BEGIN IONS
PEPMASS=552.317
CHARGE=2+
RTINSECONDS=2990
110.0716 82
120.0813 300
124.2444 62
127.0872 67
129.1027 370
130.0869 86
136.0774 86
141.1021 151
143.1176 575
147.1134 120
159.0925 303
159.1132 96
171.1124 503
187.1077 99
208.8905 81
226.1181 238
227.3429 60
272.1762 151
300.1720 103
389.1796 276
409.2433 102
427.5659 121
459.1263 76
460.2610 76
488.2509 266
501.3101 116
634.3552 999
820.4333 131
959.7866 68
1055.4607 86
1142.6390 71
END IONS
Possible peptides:
#1 AVIWPQYVK [almost certain, 99%]
Chemical formula: C55H82N12O12
Calculated mass: 1102.6175 Da
Share of listed intensity explained: 73%
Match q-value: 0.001
Protein: Growth hormone-inducible transmembrane protein (GHITM, Q9H3K2)
Taxon: Homo sapiens
Observed mass: 1102.619 Da
Order not shown by the fragments: A1-V2, P5-Q6, Y7-V8
Peak labels: 147.1134 [y_1]; 409.2433 [y_3]; 634.3552 [y_5]; 820.4333 [y_6]; 171.1124 [b_2]; 129.1027 [y_1-H2O]; 130.0869 [y_1-NH3]; 143.1176 [a_2]; 226.1181 [internal-PQ]; 272.1762 [internal-IW-CO]; 300.1720 [internal-IW]; 389.1796 [internal-PQY]; 488.2509 [internal-PQYV]; 136.0774 [imm Y]; 159.0925 [imm W]

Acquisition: The origin of the sample is Homo sapiens. Experimental condition: run type: fraction series; material: kidney cortex biopsy, pooled; fraction: gel slice 03. The protease used was trypsin. Instrument of acquisition: Q Exactive HF.